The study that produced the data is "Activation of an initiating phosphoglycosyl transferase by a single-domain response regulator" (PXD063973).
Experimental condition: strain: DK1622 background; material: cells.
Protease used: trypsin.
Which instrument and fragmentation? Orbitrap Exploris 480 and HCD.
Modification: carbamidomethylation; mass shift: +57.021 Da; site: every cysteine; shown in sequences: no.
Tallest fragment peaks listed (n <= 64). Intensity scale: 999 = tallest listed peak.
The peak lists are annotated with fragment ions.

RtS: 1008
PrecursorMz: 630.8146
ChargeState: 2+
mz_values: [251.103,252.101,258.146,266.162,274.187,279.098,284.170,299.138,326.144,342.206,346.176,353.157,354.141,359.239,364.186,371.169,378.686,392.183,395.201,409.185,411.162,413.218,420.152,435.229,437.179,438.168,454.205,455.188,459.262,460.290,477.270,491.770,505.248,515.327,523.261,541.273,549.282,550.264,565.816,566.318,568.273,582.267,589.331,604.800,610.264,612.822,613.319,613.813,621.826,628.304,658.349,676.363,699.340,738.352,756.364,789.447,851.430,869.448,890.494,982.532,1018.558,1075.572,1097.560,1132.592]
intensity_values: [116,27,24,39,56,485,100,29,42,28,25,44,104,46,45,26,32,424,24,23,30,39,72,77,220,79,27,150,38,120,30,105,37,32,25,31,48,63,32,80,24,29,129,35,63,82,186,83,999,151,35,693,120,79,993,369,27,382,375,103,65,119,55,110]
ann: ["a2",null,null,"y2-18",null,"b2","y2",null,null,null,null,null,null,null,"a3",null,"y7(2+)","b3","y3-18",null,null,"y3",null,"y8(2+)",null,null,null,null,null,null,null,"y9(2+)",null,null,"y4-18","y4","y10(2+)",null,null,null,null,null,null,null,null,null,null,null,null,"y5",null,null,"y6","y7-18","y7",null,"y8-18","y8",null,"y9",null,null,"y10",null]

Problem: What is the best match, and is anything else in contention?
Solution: YDLLGASQEHK (0.99)

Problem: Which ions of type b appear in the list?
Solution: b2 and b3.